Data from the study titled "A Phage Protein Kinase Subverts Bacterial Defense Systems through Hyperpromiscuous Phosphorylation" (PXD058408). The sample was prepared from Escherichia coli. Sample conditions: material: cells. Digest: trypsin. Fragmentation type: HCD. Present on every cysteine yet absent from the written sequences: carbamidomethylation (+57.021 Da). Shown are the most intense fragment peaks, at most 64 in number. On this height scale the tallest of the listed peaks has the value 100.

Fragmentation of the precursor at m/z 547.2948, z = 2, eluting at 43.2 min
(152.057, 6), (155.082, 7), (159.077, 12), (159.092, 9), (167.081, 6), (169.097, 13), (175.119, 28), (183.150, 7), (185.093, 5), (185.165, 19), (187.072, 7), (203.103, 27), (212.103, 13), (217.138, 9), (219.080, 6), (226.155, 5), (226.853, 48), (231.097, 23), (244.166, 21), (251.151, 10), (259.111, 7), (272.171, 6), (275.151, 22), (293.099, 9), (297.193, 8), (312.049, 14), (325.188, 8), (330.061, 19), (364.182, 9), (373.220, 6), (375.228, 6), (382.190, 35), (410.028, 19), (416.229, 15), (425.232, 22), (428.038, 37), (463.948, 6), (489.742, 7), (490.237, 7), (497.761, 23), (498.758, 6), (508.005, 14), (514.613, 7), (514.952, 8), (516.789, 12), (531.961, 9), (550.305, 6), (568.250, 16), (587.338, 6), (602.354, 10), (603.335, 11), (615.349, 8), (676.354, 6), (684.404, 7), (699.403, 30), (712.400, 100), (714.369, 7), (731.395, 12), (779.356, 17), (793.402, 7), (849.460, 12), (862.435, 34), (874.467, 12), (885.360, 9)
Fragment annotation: y1 +R (175.119); y2 +P (272.171); y3 +T (373.220); y5 +LE (615.349); y6 +P (712.400); y7 +H (849.460); y7++ (425.232); b3 +MLH (382.190); y7-H2O++ (416.229); b3-H2O (364.182); a2 (217.138)
Peptide candidates: {"MLHPLETPR": "99%"}
Mods: none
Formula: C48H80N14O13S
Theoretical neutral mass: 1092.5750 Da
Matched intensity: 27%
Species: Escherichia coli
Observed mass: 1092.575 Da
Residues whose order the peaks leave open: M1-L2, L5-E6